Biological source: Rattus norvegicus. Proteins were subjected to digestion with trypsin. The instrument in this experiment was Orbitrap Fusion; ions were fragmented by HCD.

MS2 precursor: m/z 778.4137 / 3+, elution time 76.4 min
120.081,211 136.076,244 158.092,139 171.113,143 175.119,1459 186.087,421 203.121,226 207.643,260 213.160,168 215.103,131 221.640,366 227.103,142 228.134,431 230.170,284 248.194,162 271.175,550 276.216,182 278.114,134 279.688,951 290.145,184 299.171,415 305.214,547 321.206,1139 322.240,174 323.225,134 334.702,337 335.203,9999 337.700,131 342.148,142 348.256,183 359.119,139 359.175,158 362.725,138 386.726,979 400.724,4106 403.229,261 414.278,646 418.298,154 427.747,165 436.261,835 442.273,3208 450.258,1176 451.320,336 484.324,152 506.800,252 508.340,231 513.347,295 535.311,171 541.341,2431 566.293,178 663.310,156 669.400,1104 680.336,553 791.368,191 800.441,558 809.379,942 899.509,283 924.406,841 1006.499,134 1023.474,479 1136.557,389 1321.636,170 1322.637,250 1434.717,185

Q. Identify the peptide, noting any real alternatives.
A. [TMTpro]-HVQMVLGQLVDENYLDR 99%

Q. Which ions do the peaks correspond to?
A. 136.08 -> Imm-Y; 158.09 -> y1-NH3; 171.11 -> int LG; 175.12 -> y1; 186.09 -> int GQ; 213.16 -> int VL; 215.10 -> int VD; 221.64 -> b1^2; 228.13 -> int VQ; 271.18 -> b2^2; 278.11 -> int NY; 290.15 -> y2; 299.17 -> int LGQ; 305.21 -> whole tag; 335.20 -> b3^2; 359.12 -> int DEN; 359.18 -> int VQM; 400.72 -> b4^2; 403.23 -> y3; 414.28 -> a1; 442.27 -> b1; 450.26 -> b5^2; 506.80 -> b6^2; 513.35 -> a2; 535.31 -> b7^2; 541.34 -> b2; 566.29 -> y4; 663.31 -> y5-NH3; 669.40 -> b3; 680.34 -> y5; 791.37 -> y6-H2O; 800.44 -> b4; 809.38 -> y6; 899.51 -> b5; 924.41 -> y7; 1023.47 -> y8; 1136.56 -> y9; 1321.64 -> y11; 1322.64 -> y11 13C; 1434.72 -> y12

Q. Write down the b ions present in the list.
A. b1, b2, b3, b4, b5, b6 and b7.

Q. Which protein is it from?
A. E3 UFM1-protein ligase 1 (Ufl1, B2GV24), residues 106 to 122.